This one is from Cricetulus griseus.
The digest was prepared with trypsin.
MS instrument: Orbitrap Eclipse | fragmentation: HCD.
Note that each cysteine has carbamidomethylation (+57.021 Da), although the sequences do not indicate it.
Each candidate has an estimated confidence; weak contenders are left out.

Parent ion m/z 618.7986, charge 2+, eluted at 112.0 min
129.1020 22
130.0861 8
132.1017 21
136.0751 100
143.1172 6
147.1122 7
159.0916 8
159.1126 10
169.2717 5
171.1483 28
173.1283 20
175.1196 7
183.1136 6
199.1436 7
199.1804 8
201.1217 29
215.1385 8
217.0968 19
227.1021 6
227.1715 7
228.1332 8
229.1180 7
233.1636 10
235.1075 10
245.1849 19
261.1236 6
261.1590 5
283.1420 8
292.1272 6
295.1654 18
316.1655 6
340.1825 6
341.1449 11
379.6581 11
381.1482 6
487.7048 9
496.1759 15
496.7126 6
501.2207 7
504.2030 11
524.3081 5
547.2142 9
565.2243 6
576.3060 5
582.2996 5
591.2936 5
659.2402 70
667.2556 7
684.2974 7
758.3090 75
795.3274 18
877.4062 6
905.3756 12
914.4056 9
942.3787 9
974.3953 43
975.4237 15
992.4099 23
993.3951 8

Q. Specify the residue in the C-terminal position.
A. L/I (leucine or isoleucine).

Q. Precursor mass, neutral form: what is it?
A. By the relation M = (m/z − 1.00728) × 2, M is 1235.583 Da.

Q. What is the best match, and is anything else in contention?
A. HGGEDYVFSLL, confident, 99%

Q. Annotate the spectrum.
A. [(132.1017, "y1"), (136.0751, "immonium Y"), (173.1283, "internal SL-CO"), (183.1136, "internal SL-H2O"), (201.1217, "internal SL"), (217.0968, "internal FS-H2O"), (235.1075, "internal FS"), (245.1849, "y2"), (379.6581, "b7++"), (381.1482, "b4"), (487.7048, "b9-H2O++"), (496.1759, "b5"), (496.7126, "b9++"), (659.2402, "b6"), (758.3090, "b7"), (905.3756, "b8"), (974.3953, "b9-H2O"), (992.4099, "b9")]

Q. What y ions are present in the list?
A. y1 and y2.

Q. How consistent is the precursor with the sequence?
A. Using the theoretical m/z of 618.7984, one obtains an error of +0.3 ppm.